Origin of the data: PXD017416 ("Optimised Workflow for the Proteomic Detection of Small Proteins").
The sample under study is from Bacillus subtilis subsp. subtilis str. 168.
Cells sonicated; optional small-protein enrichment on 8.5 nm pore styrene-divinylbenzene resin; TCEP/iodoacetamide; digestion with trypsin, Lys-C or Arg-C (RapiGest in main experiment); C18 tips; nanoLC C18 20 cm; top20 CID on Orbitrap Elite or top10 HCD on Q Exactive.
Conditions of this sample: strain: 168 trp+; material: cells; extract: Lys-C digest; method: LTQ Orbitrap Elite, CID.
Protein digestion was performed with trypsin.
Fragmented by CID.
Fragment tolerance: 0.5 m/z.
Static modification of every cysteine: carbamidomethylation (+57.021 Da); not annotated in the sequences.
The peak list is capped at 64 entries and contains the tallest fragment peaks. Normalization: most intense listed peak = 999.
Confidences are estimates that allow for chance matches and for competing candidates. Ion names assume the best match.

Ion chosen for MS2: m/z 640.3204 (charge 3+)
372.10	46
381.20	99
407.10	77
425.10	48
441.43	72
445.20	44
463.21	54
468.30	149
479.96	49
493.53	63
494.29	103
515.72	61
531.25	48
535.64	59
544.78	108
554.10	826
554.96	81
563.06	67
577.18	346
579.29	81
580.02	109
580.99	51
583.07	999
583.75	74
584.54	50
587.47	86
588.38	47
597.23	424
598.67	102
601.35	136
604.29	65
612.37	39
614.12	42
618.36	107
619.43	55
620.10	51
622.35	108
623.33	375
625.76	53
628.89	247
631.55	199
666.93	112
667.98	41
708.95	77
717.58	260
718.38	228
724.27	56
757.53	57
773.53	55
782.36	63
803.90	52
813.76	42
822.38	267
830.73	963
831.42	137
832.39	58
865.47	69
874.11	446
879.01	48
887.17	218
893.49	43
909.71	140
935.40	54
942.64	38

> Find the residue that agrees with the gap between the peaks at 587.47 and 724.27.
A difference of 136.80 is observed; it matches histidine (H), residue mass 137.06.

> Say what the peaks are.
y6: 631.55
y8 +LS: 831.42
y10++ +RH: 563.06
y11++ +A: 598.67
y12++ +H: 666.93
y13++ +T: 717.58
y15++ +PE: 830.73
y16++ +S: 874.11
y16+++: 583.07
y17++ +A: 909.71
b6: 587.47
b7 +H: 724.27
b10++ +ARH: 544.78
b11++ +L: 601.35
b17++: 887.17
b5-H2O or b14+++: 468.30
y15+++ or y10-H2O++: 554.10
y8 M+1: 832.39

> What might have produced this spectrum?
TASPETHARHLSGGNQQK
Confidence: near certain
Other possibilities: nothing close

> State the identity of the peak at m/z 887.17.
Peak m/z 887.17 -> b17++: the first 17 residues (TASPETHARHLSGGNQQ), charge 2+.